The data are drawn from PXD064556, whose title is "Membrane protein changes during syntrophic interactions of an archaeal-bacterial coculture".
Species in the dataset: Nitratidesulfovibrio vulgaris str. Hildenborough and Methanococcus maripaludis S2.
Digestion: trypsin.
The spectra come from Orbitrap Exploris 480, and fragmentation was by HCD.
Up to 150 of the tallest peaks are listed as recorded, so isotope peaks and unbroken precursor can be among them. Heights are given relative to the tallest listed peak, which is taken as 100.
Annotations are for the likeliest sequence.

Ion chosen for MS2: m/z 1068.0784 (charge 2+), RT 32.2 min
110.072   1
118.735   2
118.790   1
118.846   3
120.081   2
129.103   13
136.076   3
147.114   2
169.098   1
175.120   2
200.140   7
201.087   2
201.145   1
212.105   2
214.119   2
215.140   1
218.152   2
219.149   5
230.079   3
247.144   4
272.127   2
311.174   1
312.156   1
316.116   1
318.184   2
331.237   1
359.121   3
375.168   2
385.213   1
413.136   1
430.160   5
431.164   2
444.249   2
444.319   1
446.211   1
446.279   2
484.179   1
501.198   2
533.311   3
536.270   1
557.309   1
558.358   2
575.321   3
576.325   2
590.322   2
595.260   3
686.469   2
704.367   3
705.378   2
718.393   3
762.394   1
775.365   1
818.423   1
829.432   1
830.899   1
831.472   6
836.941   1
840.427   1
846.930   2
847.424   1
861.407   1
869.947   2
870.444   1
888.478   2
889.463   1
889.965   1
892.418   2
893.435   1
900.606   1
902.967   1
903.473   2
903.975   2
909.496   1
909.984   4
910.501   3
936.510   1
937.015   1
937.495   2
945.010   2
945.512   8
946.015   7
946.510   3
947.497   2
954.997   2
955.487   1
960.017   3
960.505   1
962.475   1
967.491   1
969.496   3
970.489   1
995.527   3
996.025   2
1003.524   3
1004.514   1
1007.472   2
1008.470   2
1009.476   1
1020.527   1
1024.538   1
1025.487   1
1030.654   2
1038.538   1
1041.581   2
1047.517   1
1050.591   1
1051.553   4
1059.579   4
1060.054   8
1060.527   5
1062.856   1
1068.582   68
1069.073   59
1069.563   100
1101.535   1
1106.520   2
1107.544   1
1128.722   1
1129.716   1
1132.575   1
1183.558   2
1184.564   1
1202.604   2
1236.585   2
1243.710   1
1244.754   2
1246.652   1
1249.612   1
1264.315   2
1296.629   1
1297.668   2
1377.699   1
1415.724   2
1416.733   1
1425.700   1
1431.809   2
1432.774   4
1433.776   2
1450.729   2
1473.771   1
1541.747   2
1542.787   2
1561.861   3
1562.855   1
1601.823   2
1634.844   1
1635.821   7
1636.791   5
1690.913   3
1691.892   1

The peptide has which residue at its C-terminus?
K, lysine.

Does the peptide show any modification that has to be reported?
Nope.

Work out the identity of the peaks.
147.114 -> y1 +K, 218.152 -> y2 +A, 331.237 -> y3 +I, 444.319 -> y4 +L, 558.358 -> y5 +N, 686.469 -> y6 +K, 900.606 -> y8 +TL, 1128.722 -> y10 +VE, 1431.809 -> y13 +GMD, 909.496 -> y16(2+) +KEE, 945.010 -> y17(2+) +A, 247.144 -> b2 +FV, 318.184 -> b3 +A, 446.279 -> b4 +K, 575.321 -> b5 +E, 704.367 -> b6 +E, 892.418 -> b8 +GM, 1007.472 -> b9 +D, 1106.520 -> b10 +V, 902.967 -> b16(2+), 129.103 -> y1-H2O, 200.140 -> y2-H2O, 836.941 -> y15-NH3(2+), 936.510 -> y17-NH3(2+), 557.309 -> b5-H2O, 219.149 -> a2, 1059.579 -> p-NH3(2+), 120.081 -> immonium F, 201.145 -> y2-H2O+i, 576.325 -> b5+i, 903.473 -> b16(2+)+i, 903.975 -> b16(2+)+2i, 937.015 -> y17-NH3(2+)+i, 1008.470 -> b9+i, 1009.476 -> b9+2i, 1129.716 -> y10+i

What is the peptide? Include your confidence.
1. FVAKEEGMDVETLKNLIAK (prob. 0.99)

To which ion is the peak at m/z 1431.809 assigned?
mz=1431.809; ion=y13; description=the last 13 residues (GMDVETLKNLIAK), charge 1+

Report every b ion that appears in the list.
b2, b3, b4, b5, b6, b8, b9, b10 and b16.

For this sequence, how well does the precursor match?
With a calculated m/z of 1068.0745, the error comes to +3.7 ppm.

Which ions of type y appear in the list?
y1, y2, y3, y4, y5, y6, y8, y10, y13, y16 and y17.